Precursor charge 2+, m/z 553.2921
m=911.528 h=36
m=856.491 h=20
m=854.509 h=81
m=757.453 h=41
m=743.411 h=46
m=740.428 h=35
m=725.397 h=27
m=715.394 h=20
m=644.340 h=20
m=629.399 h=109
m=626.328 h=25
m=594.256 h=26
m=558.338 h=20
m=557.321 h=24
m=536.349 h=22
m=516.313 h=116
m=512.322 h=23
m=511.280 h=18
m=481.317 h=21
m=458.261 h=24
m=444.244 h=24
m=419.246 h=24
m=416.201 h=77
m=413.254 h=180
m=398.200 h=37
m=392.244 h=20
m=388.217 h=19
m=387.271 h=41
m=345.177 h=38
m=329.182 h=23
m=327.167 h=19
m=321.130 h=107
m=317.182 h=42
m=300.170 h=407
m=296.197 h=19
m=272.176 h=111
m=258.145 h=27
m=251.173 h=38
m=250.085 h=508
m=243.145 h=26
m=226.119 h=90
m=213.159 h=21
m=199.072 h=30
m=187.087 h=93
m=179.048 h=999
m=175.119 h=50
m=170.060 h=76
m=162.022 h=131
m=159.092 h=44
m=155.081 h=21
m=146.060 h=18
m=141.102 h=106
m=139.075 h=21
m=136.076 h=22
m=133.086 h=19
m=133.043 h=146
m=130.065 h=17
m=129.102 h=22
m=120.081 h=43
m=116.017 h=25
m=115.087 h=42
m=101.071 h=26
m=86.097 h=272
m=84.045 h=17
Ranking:
1) LWLVSSGLAC(cam), 99%
Modified residues: carbamidomethylation on C10; Molecular formula: C50H80N12O14S; Calculated mass: 1104.5638 Da; Bond coverage: 6 of 9; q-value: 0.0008; Observed mass: 1104.570 Da; Peptide ends: one end was not made by the enzyme; Order not shown by the fragments: L1-W2, S5-G7
Fragment ions: 86.10 -> immonium L/I; 133.04 -> immonium C(cam); 159.09 -> immonium W; 179.05 -> y1; 213.16 -> int LV; 250.09 -> y2; 258.15 -> int SGL; 272.18 -> a2; 300.17 -> b2; 329.18 -> int SGLA; 345.18 -> int SSGL; 413.25 -> b3; 512.32 -> b4; 594.26 -> y6; 725.40 -> b7-18; 743.41 -> b7; 856.49 -> b8

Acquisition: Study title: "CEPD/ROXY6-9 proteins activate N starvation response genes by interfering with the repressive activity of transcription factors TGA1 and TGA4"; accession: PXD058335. Sample from Arabidopsis thaliana. Sample details: strain: Col-0; material: root; treatment: biotin 150 µM, 1 h; extract: streptavidin pull-down of biotinylated proteins. Proteins were subjected to digestion with trypsin. The mass spectrometer was Q Exactive HF. Fragment peaks have been charge-reduced to 1+ wherever their charge could be determined.